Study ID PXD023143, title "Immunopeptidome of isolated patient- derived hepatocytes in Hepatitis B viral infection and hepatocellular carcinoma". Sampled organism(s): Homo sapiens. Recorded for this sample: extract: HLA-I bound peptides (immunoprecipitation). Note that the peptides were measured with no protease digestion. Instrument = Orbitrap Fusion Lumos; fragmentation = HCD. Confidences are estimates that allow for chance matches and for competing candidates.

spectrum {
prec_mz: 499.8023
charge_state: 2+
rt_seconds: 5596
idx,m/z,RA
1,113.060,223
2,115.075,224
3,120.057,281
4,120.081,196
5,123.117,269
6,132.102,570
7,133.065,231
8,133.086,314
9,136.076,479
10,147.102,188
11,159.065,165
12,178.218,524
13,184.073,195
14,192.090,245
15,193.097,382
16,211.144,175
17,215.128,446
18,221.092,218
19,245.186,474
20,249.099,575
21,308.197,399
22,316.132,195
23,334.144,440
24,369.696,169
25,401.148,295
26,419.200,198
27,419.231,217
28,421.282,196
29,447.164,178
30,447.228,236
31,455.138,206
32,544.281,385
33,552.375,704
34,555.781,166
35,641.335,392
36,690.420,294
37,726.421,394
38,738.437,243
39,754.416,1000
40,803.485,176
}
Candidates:
1) VSM(ox)IPPLLL (99%)
Chemical formula: C47H83N9O12S
Theoretical neutral mass: 997.5882 Da
Bond coverage: 6 of 8
Protein match: RNA cytosine C(5)-methyltransferase NSUN2 (NSUN2, Q08J23)
Protein positions: 164-172
Neutral mass: 997.590 Da
Fragment ions:
- y(1)+, 132.10
- y(2)+, 245.19
- internal IPP, 308.20
- b(3)-H2O+, 316.13
- b(3)+, 334.14
- a(4)+, 419.23
- internal IPPL, 421.28
- b(4)+, 447.23
- b(5)+, 544.28
- y(5)+, 552.38
- b(6)+, 641.34
- b(7)-CH4SO+, 690.42
- a(7)+, 726.42
- b(7)+, 754.42